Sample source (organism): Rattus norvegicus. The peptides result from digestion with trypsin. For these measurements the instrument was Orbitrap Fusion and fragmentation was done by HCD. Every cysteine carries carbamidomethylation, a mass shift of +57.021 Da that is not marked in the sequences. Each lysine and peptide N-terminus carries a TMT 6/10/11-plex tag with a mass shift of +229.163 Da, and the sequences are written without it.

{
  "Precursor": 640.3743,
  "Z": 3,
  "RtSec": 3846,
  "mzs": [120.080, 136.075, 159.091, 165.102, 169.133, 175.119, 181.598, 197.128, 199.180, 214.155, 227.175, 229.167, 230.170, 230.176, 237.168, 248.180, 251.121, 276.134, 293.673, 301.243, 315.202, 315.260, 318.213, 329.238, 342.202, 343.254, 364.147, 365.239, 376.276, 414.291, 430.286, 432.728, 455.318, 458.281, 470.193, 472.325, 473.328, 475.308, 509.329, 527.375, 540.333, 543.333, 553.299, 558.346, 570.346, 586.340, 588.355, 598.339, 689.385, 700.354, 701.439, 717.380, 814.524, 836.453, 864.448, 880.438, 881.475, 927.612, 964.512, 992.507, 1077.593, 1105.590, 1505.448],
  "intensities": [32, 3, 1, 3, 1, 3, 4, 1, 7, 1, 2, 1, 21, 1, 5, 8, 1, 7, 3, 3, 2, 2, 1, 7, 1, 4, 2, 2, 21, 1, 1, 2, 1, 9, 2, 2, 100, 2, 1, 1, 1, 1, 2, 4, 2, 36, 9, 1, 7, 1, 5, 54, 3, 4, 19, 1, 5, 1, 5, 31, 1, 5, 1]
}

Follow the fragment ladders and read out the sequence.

The precursor ion at m/z 640.3743 carries charge 3+, so its neutral mass is 1918.101 Da.

Series: y; read from: C-terminus; start: water plus a proton (19.018):
y1 376.276: +357.258 = K(+229.16)
y2 473.328: +97.052 = P
y3 588.355: +115.027 = D
y4 701.439: +113.084 = L/I
y5 814.524: +113.085 = L/I
y6 927.612: +113.088 = L/I
Subtracting the last y ion from MH+: 991.50 = a gap, left open

Starting from a proton (1.007), the b series reads from the N-terminus:
b1 329.238: +328.231 = V with the terminal +229.16
b2 458.281: +129.043 = E
b3 586.340: +128.059 = Q
b4 717.380: +131.040 = M
b5 864.448: +147.068 = F
b6 992.507: +128.059 = Q
b7 1105.590: +113.083 = L/I

Assigned peptide VEQMFQILLDPK, theoretical mass 1918.100 Da. The mass differences alone cannot distinguish L from I.

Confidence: 99%
Peak labels: immonium F at 120.080, internal-IL-CO at 199.180, internal-IL at 227.175, tag ion at 230.170, y(2)++ at 237.168, internal-FQ at 276.134, a(1) at 301.243, b(1) at 329.238, internal-LLD at 342.202, y(1) at 376.276, a(2) at 430.286, y(2)-H2O at 455.318, b(2) at 458.281, y(2) at 473.328, a(3) at 558.346, y(3)-H2O at 570.346, b(3) at 586.340, y(3) at 588.355, a(4) at 689.385, b(4)-NH3 at 700.354, y(4) at 701.439, b(4) at 717.380, y(5) at 814.524, a(5) at 836.453, b(5) at 864.448, y(6) at 927.612, a(6) at 964.512, b(6) at 992.507, a(7) at 1077.593, b(7) at 1105.590